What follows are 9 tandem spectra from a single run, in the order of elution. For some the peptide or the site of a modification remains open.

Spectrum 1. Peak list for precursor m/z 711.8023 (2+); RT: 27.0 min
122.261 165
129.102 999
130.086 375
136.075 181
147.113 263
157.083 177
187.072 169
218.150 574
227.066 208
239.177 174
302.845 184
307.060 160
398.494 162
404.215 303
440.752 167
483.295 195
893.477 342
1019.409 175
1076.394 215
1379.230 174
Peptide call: KGDSDNEGTDGEAK - 0.90
Peak labels:
ion	m/z
y1-H2O	129.102
y1-NH3	130.086
y1	147.113
y2	218.150
y4	404.215

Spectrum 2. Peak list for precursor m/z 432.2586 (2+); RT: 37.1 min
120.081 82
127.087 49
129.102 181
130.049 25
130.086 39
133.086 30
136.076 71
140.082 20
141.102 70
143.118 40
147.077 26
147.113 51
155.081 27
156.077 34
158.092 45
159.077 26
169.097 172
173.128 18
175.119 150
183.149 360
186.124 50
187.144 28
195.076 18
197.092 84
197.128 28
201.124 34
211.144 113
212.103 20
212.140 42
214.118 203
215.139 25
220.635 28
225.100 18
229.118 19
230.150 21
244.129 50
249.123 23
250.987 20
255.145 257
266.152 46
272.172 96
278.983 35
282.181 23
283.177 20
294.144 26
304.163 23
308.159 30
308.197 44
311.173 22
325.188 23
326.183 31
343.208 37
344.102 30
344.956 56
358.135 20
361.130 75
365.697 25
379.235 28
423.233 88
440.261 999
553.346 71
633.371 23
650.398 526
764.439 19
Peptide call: VNPLPAPR - 0.99
Peak labels:
ion	m/z
int(PA-CO)	141.102
y1-NH3	158.092
int(PA)	169.097
y1	175.119
int(PL-CO)	183.149
a2	186.124
b2-NH3	197.092
int(PL)	211.144
int(NP)	212.103
b2	214.118
y4^2+	220.635
y2-NH3	255.145
int(PAP)	266.152
y2	272.172
int(LPA)	282.181
a3	283.177
b3-NH3	294.144
int(PLP)	308.197
b3	311.173
int(NPL)	325.188
y3-NH3	326.183
y3	343.208
int(PLPA)	379.235
y4-NH3	423.233
y4	440.261
y5	553.346
y6-NH3	633.371
y6	650.398
y7	764.439

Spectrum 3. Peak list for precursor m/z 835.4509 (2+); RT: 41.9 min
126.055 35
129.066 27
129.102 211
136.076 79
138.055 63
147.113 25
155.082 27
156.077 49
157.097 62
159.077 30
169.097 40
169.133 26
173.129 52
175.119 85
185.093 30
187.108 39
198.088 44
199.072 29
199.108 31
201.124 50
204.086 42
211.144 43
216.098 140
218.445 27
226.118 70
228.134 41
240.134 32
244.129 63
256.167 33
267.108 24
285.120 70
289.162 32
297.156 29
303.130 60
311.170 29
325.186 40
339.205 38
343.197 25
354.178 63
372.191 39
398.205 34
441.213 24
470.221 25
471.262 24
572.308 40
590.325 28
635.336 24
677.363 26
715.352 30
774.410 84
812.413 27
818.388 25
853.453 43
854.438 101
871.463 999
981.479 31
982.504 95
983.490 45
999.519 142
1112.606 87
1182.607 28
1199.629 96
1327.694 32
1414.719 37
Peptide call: VGVSQSLQPPSSTINR - 0.99
Peak labels:
ion	m/z
a2	129.102
b2	157.097
int(VS-H2O)	169.097
int(SL-CO)	173.129
y1	175.119
int(PS)	185.093
int(VS)	187.108
int(SQ-H2O)	198.088
int(SL)	201.124
int(SQ)	216.098
int(QP)	226.118
int(IN)	228.134
int(GVS)	244.129
b3	256.167
int(SQS-H2O)	285.120
y2	289.162
int(SQS)	303.130
b4-H2O	325.186
int(LQP)	339.205
b4	343.197
int(GVSQ)	372.191
int(PPSST)	470.221
b5	471.262
y5-H2O	572.308
y5	590.325
y6	677.363
y7	774.410
y8-H2O	853.453
y8-NH3	854.438
y8	871.463
y9-NH3	982.504
y9	999.519
y10	1112.606
y11-NH3	1182.607
y11	1199.629
y12	1327.694
y13	1414.719

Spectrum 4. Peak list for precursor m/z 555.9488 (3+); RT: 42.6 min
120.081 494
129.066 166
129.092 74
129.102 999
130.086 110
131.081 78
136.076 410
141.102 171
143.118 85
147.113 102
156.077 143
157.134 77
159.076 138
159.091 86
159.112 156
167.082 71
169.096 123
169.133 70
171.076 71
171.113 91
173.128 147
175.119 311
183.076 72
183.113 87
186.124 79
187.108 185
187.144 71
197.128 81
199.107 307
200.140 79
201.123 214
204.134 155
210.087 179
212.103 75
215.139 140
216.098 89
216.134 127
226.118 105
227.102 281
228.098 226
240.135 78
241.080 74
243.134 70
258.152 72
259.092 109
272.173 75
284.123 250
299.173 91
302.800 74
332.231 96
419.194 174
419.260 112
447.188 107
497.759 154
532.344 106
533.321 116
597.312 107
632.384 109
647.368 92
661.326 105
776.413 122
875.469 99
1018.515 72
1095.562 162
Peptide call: ASSVPEGYVEDLSKGK - 0.99
Peak labels:
ion	m/z
y1-H2O	129.102
y1-NH3	130.086
a2	131.081
immonium Y	136.076
y1	147.113
b2	159.076
y2-H2O	186.124
y2-NH3	187.108
y2	204.134
b3-H2O	228.098
int(PEG)	284.123
y3	332.231
y4	419.260
int(PEGY)	447.188
y5	532.344
y6	647.368
y12^2+	661.326
y7	776.413
y8	875.469
y10	1095.562

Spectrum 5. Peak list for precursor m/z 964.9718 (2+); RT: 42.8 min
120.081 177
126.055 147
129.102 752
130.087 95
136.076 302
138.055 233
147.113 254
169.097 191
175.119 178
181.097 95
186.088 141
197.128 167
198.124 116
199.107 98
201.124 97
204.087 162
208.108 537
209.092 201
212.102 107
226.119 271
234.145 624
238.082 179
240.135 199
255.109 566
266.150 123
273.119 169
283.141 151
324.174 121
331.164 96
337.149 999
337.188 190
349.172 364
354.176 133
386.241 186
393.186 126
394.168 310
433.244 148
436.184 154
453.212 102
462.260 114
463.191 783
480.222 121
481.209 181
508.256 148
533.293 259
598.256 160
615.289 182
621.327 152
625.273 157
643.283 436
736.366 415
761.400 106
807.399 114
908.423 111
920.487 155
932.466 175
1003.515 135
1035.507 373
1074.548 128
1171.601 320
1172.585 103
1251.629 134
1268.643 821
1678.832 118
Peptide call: QPQGSYPPAAGNLDALDSK - 0.50 or QPQGSYPPAAGNLDAIDSK - 0.50
Peak labels under the best match:
ion	m/z
y1-H2O	129.102
y1-NH3	130.087
immonium Y	136.076
y1	147.113
int(PA)	169.097
int(QG)	186.088
a2	198.124
b2-H2O	208.108
b2-NH3	209.092
b2	226.119
y2	234.145
int(PAA)	240.135
int(QGS-H2O)	255.109
int(PPA)	266.150
int(QGS)	273.119
int(PQG)	283.141
y3-H2O	331.164
b3-NH3	337.149
int(PPAA)	337.188
y3	349.172
b3	354.176
b4-H2O	393.186
b4-NH3	394.168
int(QGSY)	436.184
y4	462.260
b5-H2O	480.222
b5-NH3	481.209
y5	533.293
b6-H2O	643.283
y7	761.400
b9-H2O	908.423
y9	932.466
y10	1003.515
y11	1074.548
y12	1171.601
y13-NH3	1251.629
y13	1268.643

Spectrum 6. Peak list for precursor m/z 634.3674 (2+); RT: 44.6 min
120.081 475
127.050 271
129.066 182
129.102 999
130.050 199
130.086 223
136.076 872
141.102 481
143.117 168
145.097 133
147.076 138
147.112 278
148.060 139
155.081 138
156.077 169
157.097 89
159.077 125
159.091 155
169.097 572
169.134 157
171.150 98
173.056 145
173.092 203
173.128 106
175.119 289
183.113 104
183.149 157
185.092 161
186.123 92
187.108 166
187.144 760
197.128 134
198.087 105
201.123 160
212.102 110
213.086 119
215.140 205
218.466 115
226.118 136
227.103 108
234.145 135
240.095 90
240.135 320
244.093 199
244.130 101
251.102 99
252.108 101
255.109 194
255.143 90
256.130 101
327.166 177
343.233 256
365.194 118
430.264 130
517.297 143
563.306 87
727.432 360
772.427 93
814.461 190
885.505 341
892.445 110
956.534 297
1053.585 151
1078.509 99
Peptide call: TIPAASPISSPVK - 0.99
Peak labels:
ion	m/z
y1-H2O	129.102
y1-NH3	130.086
y1	147.112
a2	187.144
b2-H2O	197.128
b2	215.140
int(PAA)	240.135
int(ASP)	256.130
int(PAAS)	327.166
y3	343.233
y4	430.264
y5	517.297
y7	727.432
y8	814.461
y9	885.505
y10	956.534
y11	1053.585

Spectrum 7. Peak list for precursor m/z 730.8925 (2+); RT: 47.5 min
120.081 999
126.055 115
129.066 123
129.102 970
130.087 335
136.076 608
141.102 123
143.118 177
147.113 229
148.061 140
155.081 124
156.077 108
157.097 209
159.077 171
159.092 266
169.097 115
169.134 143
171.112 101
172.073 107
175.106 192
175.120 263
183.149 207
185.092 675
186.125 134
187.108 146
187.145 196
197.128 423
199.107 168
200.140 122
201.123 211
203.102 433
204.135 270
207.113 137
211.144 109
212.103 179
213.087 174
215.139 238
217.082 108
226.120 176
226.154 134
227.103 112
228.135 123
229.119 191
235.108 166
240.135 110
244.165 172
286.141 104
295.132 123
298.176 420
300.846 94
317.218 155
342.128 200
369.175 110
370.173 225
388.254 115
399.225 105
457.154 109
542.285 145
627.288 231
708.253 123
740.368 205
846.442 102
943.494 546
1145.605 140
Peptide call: TTITTPSGQWALGK - 0.99
Peak labels:
ion	m/z
y1-H2O	129.102
y1-NH3	130.087
y1	147.113
immonium W	159.092
a2	175.106
b2-H2O	185.092
y2-H2O	186.125
y2-NH3	187.108
b2	203.102
y2	204.135
int(TPS)	286.141
b3-H2O	298.176
y3	317.218
int(PSGQ)	370.173
y4	388.254
b4-H2O	399.225
int(PSGQWA)	627.288
y8	846.442
y9	943.494
y11	1145.605

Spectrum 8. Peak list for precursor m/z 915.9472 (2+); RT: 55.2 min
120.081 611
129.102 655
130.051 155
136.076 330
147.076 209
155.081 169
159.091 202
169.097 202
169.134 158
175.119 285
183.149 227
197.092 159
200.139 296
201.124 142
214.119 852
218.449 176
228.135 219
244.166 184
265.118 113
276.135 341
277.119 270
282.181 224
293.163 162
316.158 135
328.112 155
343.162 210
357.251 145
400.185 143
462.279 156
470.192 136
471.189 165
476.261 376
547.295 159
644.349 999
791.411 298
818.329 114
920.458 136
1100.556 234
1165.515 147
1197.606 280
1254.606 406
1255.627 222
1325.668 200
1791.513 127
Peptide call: VNIDAGPPM(+15.99)EFPAPFGR - 0.90
Peak labels:
ion	m/z
immonium F	120.081
y1	175.119
b2-NH3	197.092
b2	214.119
int(NID)	343.162
int(PPM(+15.99)E)	471.189
y4	476.261
y5	547.295
y6	644.349
y7	791.411
y8	920.458
y10-CH4SO	1100.556
y11-CH4SO	1197.606

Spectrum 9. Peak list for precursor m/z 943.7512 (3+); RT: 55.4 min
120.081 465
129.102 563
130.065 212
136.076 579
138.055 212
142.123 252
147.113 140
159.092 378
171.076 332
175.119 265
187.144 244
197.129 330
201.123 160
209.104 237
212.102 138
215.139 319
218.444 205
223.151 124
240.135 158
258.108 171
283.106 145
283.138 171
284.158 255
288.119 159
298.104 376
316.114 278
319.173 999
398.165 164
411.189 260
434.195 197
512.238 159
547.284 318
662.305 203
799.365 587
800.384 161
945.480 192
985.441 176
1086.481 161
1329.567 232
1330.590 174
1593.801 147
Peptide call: LTSTSSAYIENM(+15.99)WGWTADHDLDGSR - 0.90
Peak labels:
ion	m/z
immonium Y	136.076
immonium W	159.092
y1	175.119
a2	187.144
b2-H2O	197.129
b2	215.139
b3-H2O	284.158
int(TAD)	288.119
y3	319.173
y4	434.195
y5	547.284
y6	662.305
y7	799.365
y9	985.441
y10	1086.481
y12	1329.567

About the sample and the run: Sample conditions: material: conidial surface peptides (trypsin shaving); medium: potato dextrose agar. Digestion was done with trypsin. Tandem mass spectra were obtained on Q Exactive HF.